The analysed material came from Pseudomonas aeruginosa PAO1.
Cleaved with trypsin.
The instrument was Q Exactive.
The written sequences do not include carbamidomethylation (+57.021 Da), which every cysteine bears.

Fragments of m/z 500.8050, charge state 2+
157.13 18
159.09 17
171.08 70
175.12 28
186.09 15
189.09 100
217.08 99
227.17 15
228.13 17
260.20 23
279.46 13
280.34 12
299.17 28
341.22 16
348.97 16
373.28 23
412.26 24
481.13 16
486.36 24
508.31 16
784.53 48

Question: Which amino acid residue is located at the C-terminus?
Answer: It is lysine (K).

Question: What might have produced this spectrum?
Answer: TDANLLLLK
Confidence: high
Alternative assignments: none

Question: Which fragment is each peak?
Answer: AN internal = 186.09; a2 = 189.09; b2 = 217.08; LL internal = 227.17; NL internal = 228.13; y2 = 260.20; ANL internal = 299.17; NLL internal = 341.22; y3 = 373.28; ANLL internal = 412.26; y4 = 486.36; y7 = 784.53

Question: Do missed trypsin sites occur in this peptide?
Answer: Zero missed sites.

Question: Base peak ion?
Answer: That's a2 at m/z 189.09, in other words the first 2 residues (TD), charge 1+, minus CO.

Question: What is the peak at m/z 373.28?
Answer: The signal at m/z 373.28 is annotated y3: the last 3 residues (LLK), charge 1+.